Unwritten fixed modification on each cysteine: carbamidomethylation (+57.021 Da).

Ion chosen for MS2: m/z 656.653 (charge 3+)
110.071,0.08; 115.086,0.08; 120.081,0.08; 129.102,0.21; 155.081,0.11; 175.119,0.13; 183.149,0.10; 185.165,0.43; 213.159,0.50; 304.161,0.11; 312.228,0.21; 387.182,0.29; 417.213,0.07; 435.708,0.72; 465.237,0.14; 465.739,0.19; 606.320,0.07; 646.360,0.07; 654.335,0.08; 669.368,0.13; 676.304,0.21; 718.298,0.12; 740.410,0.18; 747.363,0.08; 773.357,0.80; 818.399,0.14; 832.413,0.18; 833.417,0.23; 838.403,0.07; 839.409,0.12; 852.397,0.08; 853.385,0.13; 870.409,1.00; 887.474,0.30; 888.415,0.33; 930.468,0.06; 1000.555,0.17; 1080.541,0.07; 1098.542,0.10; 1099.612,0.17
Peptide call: GKTDSNDLGPLPPGWEER (90%)
Chemical formula: C85H130N24O30; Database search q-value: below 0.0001; From protein: E3 ubiquitin-protein ligase NEDD4 (Nedd4, P46935); Protein positions: 452-469; Species: Mus musculus; Precursor neutral mass: 1966.937 Da
Fragment ions:
110.071,0.08 <unassigned>; 115.086,0.08 <unassigned>; 120.081,0.08 <unassigned>; 129.102,0.21 <unassigned>; 155.081,0.11 <int(GP)>; 175.119,0.13 <y(1)>; 183.149,0.10 <unassigned>; 185.165,0.43 <unassigned>; 213.159,0.50 <unassigned>; 304.161,0.11 <y(2)>; 312.228,0.21 <unassigned>; 387.182,0.29 <y(6)²⁺>; 417.213,0.07 <unassigned>; 435.708,0.72 <y(7)²⁺>; 465.237,0.14 <unassigned>; 465.739,0.19 <unassigned>; 606.320,0.07 <unassigned>; 646.360,0.07 <unassigned>; 654.335,0.08 <unassigned>; 669.368,0.13 <unassigned>; 676.304,0.21 <y(5)>; 718.298,0.12 <b(7)>; 740.410,0.18 <unassigned>; 747.363,0.08 <unassigned>; 773.357,0.80 <y(6)>; 818.399,0.14 <unassigned>; 832.413,0.18 <unassigned>; 833.417,0.23 <unassigned>; 838.403,0.07 <unassigned>; 839.409,0.12 <unassigned>; 852.397,0.08 <y(7)-H2O>; 853.385,0.13 <y(7)-NH3>; 870.409,1.00 <y(7)>; 887.474,0.30 <unassigned>; 888.415,0.33 <unassigned>; 930.468,0.06 <unassigned>; 1000.555,0.17 <unassigned>; 1080.541,0.07 <y(9)>; 1098.542,0.10 <b(11)>; 1099.612,0.17 <unassigned>

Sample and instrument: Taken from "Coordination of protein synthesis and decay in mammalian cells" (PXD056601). The sample was sourced from Mus musculus. The sample was digested using trypsin. Run on Orbitrap Exploris 480, fragmented with HCD.